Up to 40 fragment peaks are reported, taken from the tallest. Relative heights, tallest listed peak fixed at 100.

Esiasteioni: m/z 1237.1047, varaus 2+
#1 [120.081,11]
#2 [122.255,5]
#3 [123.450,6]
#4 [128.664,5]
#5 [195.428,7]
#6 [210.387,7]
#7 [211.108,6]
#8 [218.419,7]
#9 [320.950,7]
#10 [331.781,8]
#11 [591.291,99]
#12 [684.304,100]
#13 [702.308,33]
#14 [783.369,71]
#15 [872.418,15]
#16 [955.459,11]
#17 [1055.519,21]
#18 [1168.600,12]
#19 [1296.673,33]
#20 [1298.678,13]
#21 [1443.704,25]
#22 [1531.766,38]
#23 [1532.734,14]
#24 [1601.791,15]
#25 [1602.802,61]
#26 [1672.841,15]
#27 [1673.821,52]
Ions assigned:
591.291  y5
1055.519  y9
1168.600  y10 +I
1296.673  y12 +GA
1601.791  y15 +ASF
1672.841  y16 +A
211.108  b2 +[-17.0265]-QV
702.308  b6
872.418  b8 +VA
684.304  b6-18
783.369  b7-18
120.081  imm(F)
Top hit: [-17.0265]-QVEFNTVAASFGAITSYLPTMSR (0.90)
Elemental formula: C111H169N27O35S
Calculated monoisotopic mass: 2472.1995 Da
Intensity explained: 62%
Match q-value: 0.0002
Measured neutral mass: 2472.195 Da
Stretches of unproven order: Q1-V2, E3-T6, A9-F11, G12-A13, T15-L18, P19-R23

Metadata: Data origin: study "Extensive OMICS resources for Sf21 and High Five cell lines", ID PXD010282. Organisms in this study: Spodoptera frugiperda and Trichoplusia ni. The sample: strain: High Five; material: cells; extract: tryptic peptides, high pH reversed-phase prefractionated; method: MaxQuant Andromeda peak list, HCD FTMS. Digest: trypsin. The software merged each recognised isotope cluster into one peak at charge 1.